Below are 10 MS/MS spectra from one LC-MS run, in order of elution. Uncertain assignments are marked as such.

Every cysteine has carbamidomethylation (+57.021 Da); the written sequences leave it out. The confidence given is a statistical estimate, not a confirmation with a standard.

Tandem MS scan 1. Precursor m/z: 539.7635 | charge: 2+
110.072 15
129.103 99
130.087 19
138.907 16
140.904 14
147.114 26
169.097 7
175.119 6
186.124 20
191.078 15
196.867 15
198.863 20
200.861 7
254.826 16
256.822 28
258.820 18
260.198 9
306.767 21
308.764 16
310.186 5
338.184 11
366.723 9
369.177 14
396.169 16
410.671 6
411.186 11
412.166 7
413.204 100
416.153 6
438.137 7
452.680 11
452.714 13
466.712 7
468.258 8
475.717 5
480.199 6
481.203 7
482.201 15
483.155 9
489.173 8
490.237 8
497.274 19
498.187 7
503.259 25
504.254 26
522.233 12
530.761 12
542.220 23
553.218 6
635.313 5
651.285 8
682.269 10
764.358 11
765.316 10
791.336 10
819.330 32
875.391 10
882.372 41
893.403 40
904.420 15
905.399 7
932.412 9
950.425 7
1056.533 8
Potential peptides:
- GKEESEHLK with a sodium ion in place of a proton (+21.982 Da) (unlocalised) [fairly confident]
Organism: Candida albicans
Assignments: 147.114 = y1 +K; 260.198 = y2 +L; 764.358 = y6; 893.403 = y7 +E; 186.124 = b2 +GK; 682.269 = b6; 819.330 = b7 +H; 932.412 = b8 +L; 466.712 = b8^2; 129.103 = y1-H2O; 130.087 = y1-NH3; 875.391 = y7-H2O; 169.097 = b2-NH3; 791.336 = a7; 904.420 = a8; 530.761 = parent-H2O^2; 110.072 = Imm-H

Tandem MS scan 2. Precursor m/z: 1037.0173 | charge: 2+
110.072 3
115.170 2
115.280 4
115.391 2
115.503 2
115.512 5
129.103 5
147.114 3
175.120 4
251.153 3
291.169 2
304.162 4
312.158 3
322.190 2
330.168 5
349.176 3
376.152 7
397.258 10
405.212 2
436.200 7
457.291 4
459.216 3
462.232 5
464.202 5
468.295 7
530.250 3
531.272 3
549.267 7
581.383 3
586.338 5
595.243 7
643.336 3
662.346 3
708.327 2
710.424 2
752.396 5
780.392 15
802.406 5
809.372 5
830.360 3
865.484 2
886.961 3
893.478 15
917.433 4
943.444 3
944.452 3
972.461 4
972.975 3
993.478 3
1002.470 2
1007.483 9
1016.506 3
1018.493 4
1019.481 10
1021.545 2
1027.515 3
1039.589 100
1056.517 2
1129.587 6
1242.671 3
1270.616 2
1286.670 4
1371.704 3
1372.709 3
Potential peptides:
- SPDGSEKEIIVDTDEGPRK via the M+1 peak [fairly confident]
PTMs: none
Monoisotopic mass: 2071.0069 Da
Matched intensity: 17%
Organism: Candida albicans
Assignments: 147.114 = y1 +K; 457.291 = y4 +GPR; 586.338 = y5 +E; 802.406 = y7 +TD; 917.433 = y8 +D; 1016.506 = y9 +V; 1129.587 = y10 +I; 1242.671 = y11 +I; 1371.704 = y12 +E; 886.961 = y16^2; 944.452 = y17^2 +D; 830.360 = b8; 943.444 = b9 +I; 1056.517 = b10 +I; 1270.616 = b12 +VD; 129.103 = y1-H2O; 1027.515 = parent-H2O^2; 1372.709 = y12 13C

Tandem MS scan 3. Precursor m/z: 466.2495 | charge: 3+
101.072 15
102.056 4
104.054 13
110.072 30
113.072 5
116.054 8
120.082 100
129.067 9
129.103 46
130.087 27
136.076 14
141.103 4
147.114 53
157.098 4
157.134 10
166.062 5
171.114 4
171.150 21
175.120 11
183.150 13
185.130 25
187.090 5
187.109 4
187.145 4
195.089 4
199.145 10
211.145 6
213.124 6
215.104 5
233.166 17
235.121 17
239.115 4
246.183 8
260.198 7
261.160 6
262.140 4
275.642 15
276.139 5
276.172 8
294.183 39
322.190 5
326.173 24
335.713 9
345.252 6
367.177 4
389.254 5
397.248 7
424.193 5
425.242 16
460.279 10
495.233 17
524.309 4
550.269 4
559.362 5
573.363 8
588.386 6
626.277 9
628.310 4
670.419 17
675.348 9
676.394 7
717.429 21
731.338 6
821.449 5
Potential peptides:
- GATHGAMTPIDVVK [confident]
PTMs: none
Monoisotopic mass: 1395.7180 Da
Matched intensity: 42%
Organism: Candida albicans
Assignments: 147.114 = y1 +K; 246.183 = y2 +V; 345.252 = y3 +V; 460.279 = y4 +D; 573.363 = y5 +I; 670.419 = y6 +P; 335.713 = y6^2; 129.067 = b2 +GA; 367.177 = b4 +TH; 424.193 = b5 +G; 495.233 = b6 +A; 626.277 = b7 +M; 129.103 = y1-H2O; 130.087 = y1-NH3; 239.115 = b6-H2O^2; 101.072 = a2; 326.173 = internal PID; 425.242 = internal PIDV; 524.309 = internal PIDVV; 104.054 = Imm-M; 110.072 = Imm-H

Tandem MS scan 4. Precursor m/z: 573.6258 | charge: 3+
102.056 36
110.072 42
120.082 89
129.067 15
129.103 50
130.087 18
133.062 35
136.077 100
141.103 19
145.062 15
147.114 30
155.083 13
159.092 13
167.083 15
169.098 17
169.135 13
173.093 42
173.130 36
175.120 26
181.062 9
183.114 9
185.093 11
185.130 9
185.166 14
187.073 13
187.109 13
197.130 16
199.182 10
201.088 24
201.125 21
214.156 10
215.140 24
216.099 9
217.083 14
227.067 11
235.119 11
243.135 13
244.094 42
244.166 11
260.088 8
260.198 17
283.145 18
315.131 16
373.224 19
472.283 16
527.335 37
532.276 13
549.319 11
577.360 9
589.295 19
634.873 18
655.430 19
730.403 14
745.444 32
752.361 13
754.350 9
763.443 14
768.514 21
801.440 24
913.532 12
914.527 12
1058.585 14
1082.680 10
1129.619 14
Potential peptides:
- SGDFPHLLVYGPSGSGK via the M+1 peak [fairly confident]
PTMs: none
Monoisotopic mass: 1716.8471 Da
Matched intensity: 32%
Organism: Candida albicans
Assignments: 147.114 = y1 +K; 532.276 = y6; 589.295 = y7 +G; 752.361 = y8 +Y; 145.062 = b2 +SG; 260.088 = b3 +D; 754.350 = b7; 129.103 = y1-H2O; 130.087 = y1-NH3; 187.109 = y2-NH3; 110.072 = Imm-H; 120.082 = Imm-F; 136.077 = Imm-Y

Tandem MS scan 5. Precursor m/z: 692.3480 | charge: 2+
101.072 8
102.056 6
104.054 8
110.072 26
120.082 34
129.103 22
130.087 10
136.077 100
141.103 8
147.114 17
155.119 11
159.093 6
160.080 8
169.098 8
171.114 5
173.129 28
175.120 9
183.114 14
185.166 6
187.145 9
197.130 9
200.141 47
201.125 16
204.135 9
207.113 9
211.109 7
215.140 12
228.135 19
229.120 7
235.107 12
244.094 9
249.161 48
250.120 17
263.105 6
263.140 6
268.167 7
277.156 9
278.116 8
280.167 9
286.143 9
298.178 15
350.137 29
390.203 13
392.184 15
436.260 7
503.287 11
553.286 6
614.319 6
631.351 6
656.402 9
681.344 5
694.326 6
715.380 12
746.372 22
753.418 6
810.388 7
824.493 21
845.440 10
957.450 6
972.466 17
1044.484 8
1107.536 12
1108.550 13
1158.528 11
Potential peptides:
- YIDFVN(deam)QLGEGK [confident]
PTMs: deamidation on N6
Monoisotopic mass: 1382.6718 Da
Matched intensity: 43%
Organism: Candida albicans
Assignments: 147.114 = y1 +K; 204.135 = y2 +G; 390.203 = y4 +GE; 503.287 = y5 +L; 631.351 = y6 +Q; 746.372 = y7 +N(deam); 845.440 = y8 +V; 1107.536 = y10 +DF; 277.156 = b2 +YI; 392.184 = b3 +D; 129.103 = y1-H2O; 130.087 = y1-NH3; 614.319 = y6-NH3; 249.161 = a2; 244.094 = internal GEG; 101.072 = Imm-Q; 102.056 = Imm-E; 120.082 = Imm-F; 136.077 = Imm-Y; 1108.550 = y10 13C

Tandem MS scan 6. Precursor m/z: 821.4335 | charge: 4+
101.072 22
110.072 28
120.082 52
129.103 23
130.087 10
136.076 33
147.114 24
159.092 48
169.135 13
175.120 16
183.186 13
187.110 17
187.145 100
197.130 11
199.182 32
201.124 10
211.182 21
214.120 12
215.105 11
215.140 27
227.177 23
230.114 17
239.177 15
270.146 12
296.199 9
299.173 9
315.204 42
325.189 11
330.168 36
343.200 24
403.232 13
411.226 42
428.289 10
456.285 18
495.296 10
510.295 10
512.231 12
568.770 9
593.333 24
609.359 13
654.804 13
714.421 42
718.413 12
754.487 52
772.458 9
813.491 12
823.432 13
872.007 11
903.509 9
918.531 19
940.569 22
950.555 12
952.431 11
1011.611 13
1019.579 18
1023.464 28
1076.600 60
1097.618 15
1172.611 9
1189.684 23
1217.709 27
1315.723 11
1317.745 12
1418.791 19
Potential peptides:
- TLDVVNNWLNDKENASSFLVAHVPITANAK via the M+2 peak [doubtful]
- TLDVVNN(deam)WLNDKENASSFLVAHVPITANAK via the M+1 peak [doubtful]
- TLDVVNNWLN(deam)DKENASSFLVAHVPITANAK via the M+1 peak [doubtful]
- TLDVVNNWLNDKEN(deam)ASSFLVAHVPITANAK via the M+1 peak [doubtful]
Deamidation and a 13C precursor both add about 1 Da.
Assignments, taking the likeliest candidate: 147.114 = y1 +K; 403.232 = y4 +ANA; 714.421 = y7 +PIT; 813.491 = y8 +V; 950.555 = y9 +H; 215.140 = b2 +TL; 330.168 = b3 +D; 129.103 = y1-H2O; 130.087 = y1-NH3; 201.124 = y2-NH3; 197.130 = b2-H2O; 411.226 = b4-H2O; 510.295 = b5-H2O; 187.145 = a2; 110.072 = Imm-H; 120.082 = Imm-F; 159.092 = Imm-W

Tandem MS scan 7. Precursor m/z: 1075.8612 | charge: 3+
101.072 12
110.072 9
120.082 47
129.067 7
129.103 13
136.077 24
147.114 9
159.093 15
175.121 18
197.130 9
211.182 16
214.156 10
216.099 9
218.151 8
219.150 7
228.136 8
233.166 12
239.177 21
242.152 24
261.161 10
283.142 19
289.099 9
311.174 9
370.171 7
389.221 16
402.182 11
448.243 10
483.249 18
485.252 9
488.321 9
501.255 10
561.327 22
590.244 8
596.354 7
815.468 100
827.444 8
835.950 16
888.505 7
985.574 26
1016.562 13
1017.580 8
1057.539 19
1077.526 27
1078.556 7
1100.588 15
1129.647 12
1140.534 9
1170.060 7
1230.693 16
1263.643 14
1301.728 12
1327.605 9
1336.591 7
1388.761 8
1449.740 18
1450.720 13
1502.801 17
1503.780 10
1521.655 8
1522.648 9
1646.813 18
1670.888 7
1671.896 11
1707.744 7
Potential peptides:
- GAATQCLQNINLSQEFGEYDGIPTESLIR via the M+1 peak [leaning]
Assignments: 175.121 = y1 +R; 488.321 = y4 +SLI; 815.468 = y7 +PTE; 985.574 = y9 +GI; 1100.588 = y10 +D; 1449.740 = y13 +GEY; 129.067 = b2 +GA; 283.142 = b4-H2O; 101.072 = a2; 402.182 = internal QCL; 120.082 = Imm-F; 136.077 = Imm-Y

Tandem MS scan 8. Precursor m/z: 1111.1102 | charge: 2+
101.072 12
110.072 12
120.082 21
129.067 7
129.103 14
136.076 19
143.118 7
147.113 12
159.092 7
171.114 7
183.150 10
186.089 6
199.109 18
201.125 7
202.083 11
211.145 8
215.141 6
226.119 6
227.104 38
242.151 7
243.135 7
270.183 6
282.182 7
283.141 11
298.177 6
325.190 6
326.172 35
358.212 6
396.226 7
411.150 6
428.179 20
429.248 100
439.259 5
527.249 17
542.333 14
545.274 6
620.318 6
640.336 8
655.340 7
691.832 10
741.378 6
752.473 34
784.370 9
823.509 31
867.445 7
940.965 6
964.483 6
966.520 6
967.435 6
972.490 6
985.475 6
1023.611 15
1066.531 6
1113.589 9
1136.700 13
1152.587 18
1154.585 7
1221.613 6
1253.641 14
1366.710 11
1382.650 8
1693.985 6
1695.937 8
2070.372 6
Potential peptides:
- SNPEVLTDEVLSIAPILPGQK via the M+1 peak [confident]
PTMs: none
Monoisotopic mass: 2219.2049 Da
Matched intensity: 51%
Organism: Candida albicans
Assignments: 147.113 = y1 +K; 429.248 = y4 +PGQ; 542.333 = y5 +L; 752.473 = y7 +PI; 823.509 = y8 +A; 1023.611 = y10 +SI; 1136.700 = y11 +L; 1693.985 = y16; 202.083 = b2 +SN; 428.179 = b4 +PE; 527.249 = b5 +V; 640.336 = b6 +L; 741.378 = b7 +T; 129.103 = y1-H2O; 411.150 = b4-NH3; 967.435 = b9-H2O; 282.182 = internal IAP; 283.141 = internal PGQ; 326.172 = internal PEV; 396.226 = internal LPGQ; 439.259 = internal PEVL; 101.072 = Imm-Q

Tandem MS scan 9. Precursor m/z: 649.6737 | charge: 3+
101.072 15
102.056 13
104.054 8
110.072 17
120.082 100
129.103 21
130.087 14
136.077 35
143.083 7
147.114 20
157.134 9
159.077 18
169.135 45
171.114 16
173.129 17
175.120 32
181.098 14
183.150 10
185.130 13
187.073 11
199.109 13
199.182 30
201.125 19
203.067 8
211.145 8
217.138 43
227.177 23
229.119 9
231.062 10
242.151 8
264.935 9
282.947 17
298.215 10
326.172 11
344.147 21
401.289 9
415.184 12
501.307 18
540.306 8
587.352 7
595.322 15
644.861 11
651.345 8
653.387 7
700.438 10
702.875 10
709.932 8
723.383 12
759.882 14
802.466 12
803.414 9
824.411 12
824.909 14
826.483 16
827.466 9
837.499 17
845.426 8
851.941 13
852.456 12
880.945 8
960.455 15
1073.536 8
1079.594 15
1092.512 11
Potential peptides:
- IMPTVSILFSGEIDQFK with a sodium ion in place of a proton (+21.982 Da); the site is not settled [doubtful]
Assignments: 147.114 = y1 +K; 1092.512 = y9; 803.414 = y14^2; 851.941 = y15^2 +P; 129.103 = y1-H2O; 130.087 = y1-NH3; 837.499 = b8-H2O; 217.138 = a2; 101.072 = Imm-Q; 104.054 = Imm-M; 120.082 = Imm-F

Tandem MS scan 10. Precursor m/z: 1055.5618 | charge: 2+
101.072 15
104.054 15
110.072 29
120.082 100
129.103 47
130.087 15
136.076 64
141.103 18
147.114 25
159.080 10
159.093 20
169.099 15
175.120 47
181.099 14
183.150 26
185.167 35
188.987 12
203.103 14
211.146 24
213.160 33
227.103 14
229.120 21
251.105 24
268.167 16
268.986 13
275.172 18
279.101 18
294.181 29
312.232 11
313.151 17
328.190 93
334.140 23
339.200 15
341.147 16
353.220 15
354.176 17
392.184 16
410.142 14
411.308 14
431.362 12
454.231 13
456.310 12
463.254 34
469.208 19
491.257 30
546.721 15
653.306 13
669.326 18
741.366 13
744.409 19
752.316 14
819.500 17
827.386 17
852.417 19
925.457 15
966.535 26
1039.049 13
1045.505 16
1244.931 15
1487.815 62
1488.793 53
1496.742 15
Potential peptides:
- VIDYMPAGQDSLALLIDFK via the M+1 peak [leaning]
Assignments: 147.114 = y1 +K; 294.181 = y2 +F; 819.500 = y7; 1487.815 = y14; 744.409 = y14^2; 213.160 = b2 +VI; 328.190 = b3 +D; 491.257 = b4 +Y; 129.103 = y1-H2O; 130.087 = y1-NH3; 392.184 = y3-NH3; 185.167 = a2; 463.254 = a4; 354.176 = internal PAGQ; 410.142 = internal DYM; 469.208 = internal PAGQD; 101.072 = Imm-Q; 104.054 = Imm-M; 120.082 = Imm-F; 136.076 = Imm-Y

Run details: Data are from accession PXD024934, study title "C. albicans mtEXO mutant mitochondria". The sample comes from Candida albicans. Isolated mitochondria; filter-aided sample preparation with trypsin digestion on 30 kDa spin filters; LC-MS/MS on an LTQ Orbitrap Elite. Sample details: material: isolated mitochondria; extract: FASP trypsin digest. Protease for the digest: trypsin. Instrument = LTQ Orbitrap Elite; fragmentation = HCD.